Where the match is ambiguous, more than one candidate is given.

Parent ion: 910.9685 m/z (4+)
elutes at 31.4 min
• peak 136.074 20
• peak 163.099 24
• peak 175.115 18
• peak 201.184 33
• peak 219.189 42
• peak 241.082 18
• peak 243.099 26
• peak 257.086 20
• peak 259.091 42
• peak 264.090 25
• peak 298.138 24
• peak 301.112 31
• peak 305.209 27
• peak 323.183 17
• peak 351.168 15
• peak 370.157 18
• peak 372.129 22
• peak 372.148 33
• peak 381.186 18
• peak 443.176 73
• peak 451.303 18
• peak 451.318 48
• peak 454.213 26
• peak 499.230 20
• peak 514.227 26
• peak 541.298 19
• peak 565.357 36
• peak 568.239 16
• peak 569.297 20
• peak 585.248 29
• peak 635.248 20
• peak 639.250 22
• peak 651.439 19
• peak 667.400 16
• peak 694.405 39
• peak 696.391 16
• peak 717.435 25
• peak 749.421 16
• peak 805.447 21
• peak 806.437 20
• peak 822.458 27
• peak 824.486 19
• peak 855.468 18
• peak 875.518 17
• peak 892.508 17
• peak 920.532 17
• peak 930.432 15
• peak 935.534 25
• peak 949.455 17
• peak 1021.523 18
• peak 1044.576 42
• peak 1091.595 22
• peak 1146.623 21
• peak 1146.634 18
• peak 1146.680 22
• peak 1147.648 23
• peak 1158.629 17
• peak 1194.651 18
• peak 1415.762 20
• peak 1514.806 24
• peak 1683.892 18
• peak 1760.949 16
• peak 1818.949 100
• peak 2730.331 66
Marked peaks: 451.318 (y1+), 717.435 (y3+), 1044.576 (y6+), 1158.629 (y7+), 1415.762 (y10+), 1514.806 (y11+), 892.508 (y14++), 1091.595 (y18++), 243.099 (b2+), 372.148 (b3+), 443.176 (b4+), 514.227 (b5+), 585.248 (b6+), 1146.623 (y19-H2O++), 569.297 (int PAETVA)
Peptide call: (+42.01)-AEEAAASETSATVAQPAETVAVVGTVNPTEHEK(+304.21) [fairly confident]
Precursor mass error: +10.7 ppm; Protein's organism: Arachis hypogaea

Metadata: Organism of origin: Arachis hypogaea. Digested with trypsin. Measured on TripleTOF 5600.